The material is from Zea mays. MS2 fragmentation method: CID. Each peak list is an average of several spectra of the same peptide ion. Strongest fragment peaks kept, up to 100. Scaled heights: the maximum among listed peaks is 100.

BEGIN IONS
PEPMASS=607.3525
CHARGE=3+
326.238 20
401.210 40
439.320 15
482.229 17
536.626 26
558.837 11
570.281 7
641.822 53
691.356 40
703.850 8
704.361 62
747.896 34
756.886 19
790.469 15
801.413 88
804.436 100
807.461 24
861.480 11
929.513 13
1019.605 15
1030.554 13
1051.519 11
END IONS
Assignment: VILLVHDTKPPFLDGR - near certain, 99%
Modified residues: none; Formula: C85H138N22O22; Order not fixed by the main ion series: V1-I2, H6-D7, P11-R16
Peak labels:
* 326.238 = b3
* 401.210 = y7++
* 439.320 = b4
* 482.229 = HDTK internal
* 536.626 = y14+++
* 558.837 = b10++
* 570.281 = PPFLD internal
* 641.822 = y11++
* 691.356 = y12++
* 704.361 = y6
* 747.896 = y13++
* 790.469 = b7
* 801.413 = y7
* 804.436 = y14++
* 929.513 = y8
* 1019.605 = b9
* 1030.554 = y9